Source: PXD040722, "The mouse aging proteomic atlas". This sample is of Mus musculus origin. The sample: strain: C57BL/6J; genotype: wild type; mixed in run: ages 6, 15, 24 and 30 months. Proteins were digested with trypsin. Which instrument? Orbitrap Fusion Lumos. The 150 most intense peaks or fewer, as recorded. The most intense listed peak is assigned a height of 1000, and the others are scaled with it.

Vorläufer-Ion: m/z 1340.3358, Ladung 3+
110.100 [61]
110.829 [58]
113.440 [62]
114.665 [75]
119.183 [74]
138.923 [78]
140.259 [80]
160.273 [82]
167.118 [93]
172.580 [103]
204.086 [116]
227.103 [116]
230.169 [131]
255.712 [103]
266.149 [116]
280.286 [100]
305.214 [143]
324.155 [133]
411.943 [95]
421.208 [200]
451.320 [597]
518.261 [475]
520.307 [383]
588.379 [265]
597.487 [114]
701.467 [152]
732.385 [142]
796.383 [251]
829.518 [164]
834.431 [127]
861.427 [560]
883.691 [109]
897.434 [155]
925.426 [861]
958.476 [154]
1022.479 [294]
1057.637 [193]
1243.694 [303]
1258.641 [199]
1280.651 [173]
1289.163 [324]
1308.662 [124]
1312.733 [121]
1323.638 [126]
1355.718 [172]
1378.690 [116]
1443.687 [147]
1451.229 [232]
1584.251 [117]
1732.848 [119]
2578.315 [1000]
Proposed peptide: (+304.21)-SQM(+15.99)EEPPPPEPPAGPSEAEEQLQGEVEQLHK(+304.21) - good
PTMs: a TMTpro tag on the N-terminus, oxidation on M3 and a TMTpro tag on K31; Calculated mass: 4017.9763 Da; Explained intensity: 60%; Bonds covered: 11 of 30; From protein: Golgin subfamily A member 2 (Golga2, Q921M4); Location: 444-474; Residues the ladder does not order: S1-Q2, M3-E4, P7-E10, P11-Q23, G24-E25, V26-E27
Assignments:
mz,ion
266.149,internal PPA
305.214,whole tag
324.155,internal EPP
421.208,internal EPPP
451.320,y1
518.261,internal PPPPE
520.307,b2
588.379,y2
701.467,y3
732.385,b4-CH4SO
796.383,b4
829.518,y4
861.427,b5-CH4SO
897.434,a5
925.426,b5
958.476,b6-CH4SO
1022.479,b6
1057.637,y6
1243.694,y8
1280.651,y21-NH3++
1289.163,y21++
1378.690,b10-CH4SO